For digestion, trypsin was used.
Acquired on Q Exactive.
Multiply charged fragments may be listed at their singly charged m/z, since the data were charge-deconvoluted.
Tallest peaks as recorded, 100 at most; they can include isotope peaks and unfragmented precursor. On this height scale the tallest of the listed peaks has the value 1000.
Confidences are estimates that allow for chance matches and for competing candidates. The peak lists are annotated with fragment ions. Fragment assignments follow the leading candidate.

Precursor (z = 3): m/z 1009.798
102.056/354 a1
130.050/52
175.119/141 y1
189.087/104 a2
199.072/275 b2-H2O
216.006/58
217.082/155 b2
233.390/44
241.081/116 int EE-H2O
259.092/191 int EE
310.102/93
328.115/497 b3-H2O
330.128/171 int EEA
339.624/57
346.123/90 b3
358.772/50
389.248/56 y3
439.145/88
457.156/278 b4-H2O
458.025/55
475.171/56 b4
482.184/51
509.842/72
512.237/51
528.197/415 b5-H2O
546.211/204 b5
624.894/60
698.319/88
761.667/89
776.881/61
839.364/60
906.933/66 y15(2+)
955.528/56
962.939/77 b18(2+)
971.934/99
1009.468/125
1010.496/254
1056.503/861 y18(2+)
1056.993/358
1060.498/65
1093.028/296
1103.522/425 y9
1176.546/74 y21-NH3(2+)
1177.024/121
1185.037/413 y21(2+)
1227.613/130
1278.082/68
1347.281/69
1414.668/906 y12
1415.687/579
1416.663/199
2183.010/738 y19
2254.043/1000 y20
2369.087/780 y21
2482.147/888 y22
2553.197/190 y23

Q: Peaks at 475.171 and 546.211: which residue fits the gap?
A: The residue mass of alanine (A) is 71.037, which matches the gap of 71.040.

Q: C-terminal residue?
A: Arginine (R)

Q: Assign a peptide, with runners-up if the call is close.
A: ESEEALDAAGIEFNHPVDENNEEVLTR - high, 99%

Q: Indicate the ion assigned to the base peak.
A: The ion observed at m/z 2254.043 is y20. It represents the last 20 residues (AAGIEFNHPVDENNEEVLTR), charge 1+.

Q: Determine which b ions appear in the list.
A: b2, b3, b4, b5 and b18.

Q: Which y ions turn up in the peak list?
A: y1, y3, y9, y12, y15, y18, y19, y20, y21, y22 and y23.